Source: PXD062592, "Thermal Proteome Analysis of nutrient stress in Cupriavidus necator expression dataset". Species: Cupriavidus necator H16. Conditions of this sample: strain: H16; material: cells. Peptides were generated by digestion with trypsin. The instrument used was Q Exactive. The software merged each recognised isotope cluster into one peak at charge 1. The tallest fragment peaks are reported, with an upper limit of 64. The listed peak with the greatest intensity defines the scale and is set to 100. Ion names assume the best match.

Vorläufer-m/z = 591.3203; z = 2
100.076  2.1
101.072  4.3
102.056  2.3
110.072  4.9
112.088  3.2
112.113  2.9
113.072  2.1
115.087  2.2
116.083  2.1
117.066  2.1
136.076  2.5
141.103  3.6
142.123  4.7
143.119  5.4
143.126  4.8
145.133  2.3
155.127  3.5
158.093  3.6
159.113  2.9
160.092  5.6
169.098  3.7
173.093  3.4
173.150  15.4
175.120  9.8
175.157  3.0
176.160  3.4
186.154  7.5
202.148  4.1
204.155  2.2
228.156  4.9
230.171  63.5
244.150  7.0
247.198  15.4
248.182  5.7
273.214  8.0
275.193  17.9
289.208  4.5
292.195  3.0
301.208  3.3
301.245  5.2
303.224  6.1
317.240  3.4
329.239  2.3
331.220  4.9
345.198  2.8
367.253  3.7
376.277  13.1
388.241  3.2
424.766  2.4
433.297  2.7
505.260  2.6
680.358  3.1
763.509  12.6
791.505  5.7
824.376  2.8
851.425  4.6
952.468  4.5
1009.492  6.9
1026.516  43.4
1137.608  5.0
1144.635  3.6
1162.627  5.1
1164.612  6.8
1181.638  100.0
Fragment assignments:
376.28,y1
680.36,y4
851.43,y6
331.22,b1
388.24,b2
303.22,a1
1181.64,parent
230.17,tag ion
Ranked matches:
1. [TMT6plex]-TGNGSC[Carbamidomethyl]K[TMT6plex] (confidence 40%)